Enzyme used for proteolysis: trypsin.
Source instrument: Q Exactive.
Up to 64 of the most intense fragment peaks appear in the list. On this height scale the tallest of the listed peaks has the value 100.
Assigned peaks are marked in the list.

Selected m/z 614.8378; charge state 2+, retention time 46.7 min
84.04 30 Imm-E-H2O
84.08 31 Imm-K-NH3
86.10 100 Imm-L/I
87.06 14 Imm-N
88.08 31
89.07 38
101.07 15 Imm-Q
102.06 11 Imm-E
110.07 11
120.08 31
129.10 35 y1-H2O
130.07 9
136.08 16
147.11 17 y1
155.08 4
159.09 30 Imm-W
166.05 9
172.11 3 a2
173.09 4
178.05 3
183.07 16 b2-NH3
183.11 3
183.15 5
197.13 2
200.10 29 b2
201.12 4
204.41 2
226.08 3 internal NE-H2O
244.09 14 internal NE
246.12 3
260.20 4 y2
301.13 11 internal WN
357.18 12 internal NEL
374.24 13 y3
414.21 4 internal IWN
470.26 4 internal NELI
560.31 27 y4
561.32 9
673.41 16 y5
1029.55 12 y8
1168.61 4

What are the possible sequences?
AQNELIWNIK (secure)

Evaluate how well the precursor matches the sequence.
The calculated m/z equals 614.8379; accordingly, the error equals -0.1 ppm.

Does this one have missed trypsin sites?
The peptide contains none.

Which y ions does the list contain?
y1, y2, y3, y4, y5 and y8.

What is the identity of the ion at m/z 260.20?
The peak at m/z 260.20 belongs to y2, i.e. the last 2 residues (IK), charge 1+.